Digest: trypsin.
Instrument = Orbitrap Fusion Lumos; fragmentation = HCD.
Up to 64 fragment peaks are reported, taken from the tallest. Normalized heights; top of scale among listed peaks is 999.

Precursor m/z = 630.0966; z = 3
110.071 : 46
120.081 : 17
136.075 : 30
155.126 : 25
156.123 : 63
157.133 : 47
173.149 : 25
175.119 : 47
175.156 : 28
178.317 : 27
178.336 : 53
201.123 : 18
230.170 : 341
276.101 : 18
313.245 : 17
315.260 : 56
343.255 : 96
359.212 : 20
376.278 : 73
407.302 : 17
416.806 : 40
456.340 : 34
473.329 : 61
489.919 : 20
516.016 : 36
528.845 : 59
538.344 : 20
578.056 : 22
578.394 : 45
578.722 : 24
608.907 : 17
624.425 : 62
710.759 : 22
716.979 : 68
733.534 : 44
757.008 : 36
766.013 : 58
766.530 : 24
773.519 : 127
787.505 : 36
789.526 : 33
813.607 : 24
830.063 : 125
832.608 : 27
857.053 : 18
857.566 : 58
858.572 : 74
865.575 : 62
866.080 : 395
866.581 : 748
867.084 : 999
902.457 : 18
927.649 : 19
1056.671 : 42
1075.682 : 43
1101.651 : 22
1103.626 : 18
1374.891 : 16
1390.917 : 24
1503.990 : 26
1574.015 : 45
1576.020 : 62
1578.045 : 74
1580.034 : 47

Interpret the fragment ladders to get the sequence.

Precursor (3+) at m/z 630.0966: neutral mass 1887.268 Da.

y ladder (C-terminus first), start = water + proton (19.018):
y1 376.278: +357.260 = K(+229.16)
y2 733.534: +357.256 = K(+229.16)
y3 832.608: +99.074 = V
y5 1075.682: +243.074 = maybe D + Q, or E + N; order not shown
Subtract the last y ion from the whole peptide (MH+): 812.59 = an unassigned stretch

The b-ion series, read from the N-terminus, with a start of 1.007 (one proton):
b1 343.255: +342.248 = L/I with the terminal +229.16
b2 456.340: +113.085 = L/I
b3 813.607: +357.267 = K(+229.16)
b4 927.649: +114.042 = N

Given the precursor mass, the b ion at 927.649 and the y ion at 832.608 break bonds that are 129.03 apart: E

We match the spectrum to [TMT6plex]-IIK[TMT6plex]NEVK[TMT6plex]K[TMT6plex], calculated mass 1887.269 Da. The mass differences alone cannot distinguish L from I.

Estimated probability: 0.99
Identified fragments:
| m/z | ion |
|---|---|
| 230.17 | tag ion |
| 315.26 | a1+ |
| 343.26 | b1+ |
| 376.28 | y1+ |
| 407.30 | b3++ |
| 416.81 | y3++ |
| 456.34 | b2+ |
| 516.02 | y7+++ |
| 528.85 | b5++ |
| 538.34 | y5++ |
| 624.43 | precursor-NH3+++ |
| 716.98 | y6++ |
| 733.53 | y2+ |
| 757.01 | b7++ |
| 773.52 | y7++ |
| 813.61 | b3+ |
| 832.61 | y3+ |
| 927.65 | b4+ |
| 1056.67 | b5+ |
| 1075.68 | y5+ |